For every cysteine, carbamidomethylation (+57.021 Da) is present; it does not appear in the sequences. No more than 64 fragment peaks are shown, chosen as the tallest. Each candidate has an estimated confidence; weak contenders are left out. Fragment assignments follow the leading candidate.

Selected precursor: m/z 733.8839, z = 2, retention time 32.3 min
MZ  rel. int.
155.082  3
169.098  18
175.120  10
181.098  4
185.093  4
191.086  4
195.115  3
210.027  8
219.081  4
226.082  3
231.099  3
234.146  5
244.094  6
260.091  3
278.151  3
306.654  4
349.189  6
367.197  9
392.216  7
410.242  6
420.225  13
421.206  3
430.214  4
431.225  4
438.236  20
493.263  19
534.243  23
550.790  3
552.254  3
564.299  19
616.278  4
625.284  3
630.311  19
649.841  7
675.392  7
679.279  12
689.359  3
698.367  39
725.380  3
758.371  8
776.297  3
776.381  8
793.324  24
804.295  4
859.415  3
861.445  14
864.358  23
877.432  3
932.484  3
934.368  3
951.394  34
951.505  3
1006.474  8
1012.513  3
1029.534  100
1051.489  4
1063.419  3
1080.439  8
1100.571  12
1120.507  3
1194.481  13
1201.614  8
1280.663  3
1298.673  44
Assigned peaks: 175.120 = y1; 861.445 = y9; 431.225 = y9 2+; 932.484 = y10; 1029.534 = y11; 1100.571 = y12; 550.790 = y12 2+; 1201.614 = y13; 1298.673 = y14; 649.841 = y14 2+; 698.367 = y15 2+; 169.098 = b2; 367.197 = b4; 438.236 = b5; 1012.513 = y11-NH3; 1280.663 = y14-H2O; 689.359 = y15-H2O 2+; 349.189 = b4-H2O; 420.225 = b5-H2O; 410.242 = a5; 185.093 = int(PS); 195.115 = int(PP)
Peptide matches: {"APPTAPAPSSASVASR": "99%"}
Elemental formula: C62H103N19O22
Mass error: +0.5 ppm
Intensity explained: 50%
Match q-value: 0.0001
Protein's organism: Chlamydomonas reinhardtii
Precursor neutral mass: 1465.753 Da
Order not fixed by the main ion series: P8-S15

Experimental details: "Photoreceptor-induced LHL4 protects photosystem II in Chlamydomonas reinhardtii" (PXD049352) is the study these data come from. Source species: Chlamydomonas reinhardtii. Digestion was done with trypsin. Instrument = Orbitrap Exploris 480.